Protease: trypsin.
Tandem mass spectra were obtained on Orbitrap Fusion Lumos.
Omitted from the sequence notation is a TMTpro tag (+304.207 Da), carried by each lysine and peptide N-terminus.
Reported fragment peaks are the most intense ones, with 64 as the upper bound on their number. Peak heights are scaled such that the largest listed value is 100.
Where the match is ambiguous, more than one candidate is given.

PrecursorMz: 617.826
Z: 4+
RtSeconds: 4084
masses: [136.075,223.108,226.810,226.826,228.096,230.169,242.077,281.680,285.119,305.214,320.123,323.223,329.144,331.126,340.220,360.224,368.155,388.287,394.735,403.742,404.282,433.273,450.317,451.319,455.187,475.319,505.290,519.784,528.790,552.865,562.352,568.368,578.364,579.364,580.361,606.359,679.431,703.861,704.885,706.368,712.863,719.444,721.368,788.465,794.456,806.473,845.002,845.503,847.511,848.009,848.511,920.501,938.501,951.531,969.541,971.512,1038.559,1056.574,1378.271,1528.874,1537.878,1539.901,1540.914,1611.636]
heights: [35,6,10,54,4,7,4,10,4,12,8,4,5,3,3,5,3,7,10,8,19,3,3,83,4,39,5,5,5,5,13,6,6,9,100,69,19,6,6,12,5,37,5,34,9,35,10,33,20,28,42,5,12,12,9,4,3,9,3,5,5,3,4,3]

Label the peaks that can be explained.
mz,ion
451.319,y1
580.361,y2
679.431,y3
340.220,y3 2+
794.456,y4
938.501,y6
404.282,b1
475.319,b2
606.359,b3
719.444,b4
806.473,b5
969.541,b6
1056.574,b7
562.352,y2-H2O
281.680,y2-H2O 2+
920.501,y6-H2O
788.465,b5-H2O
951.531,b6-H2O
1038.559,b7-H2O
578.364,a3
331.126,int AGSD
136.075,Y immonium
305.214,cleaved tag

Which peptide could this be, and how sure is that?
VAMLSYSTGTSGAGSDVEK (very strong, 99%)

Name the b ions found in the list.
b1, b2, b3, b4, b5, b6 and b7.

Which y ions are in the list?
y1, y2, y3, y4 and y6.

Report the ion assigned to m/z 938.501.
mz=938.501; ion=y6; description=the last 6 residues (GSDVEK), charge 1+

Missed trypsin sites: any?
Zero missed sites.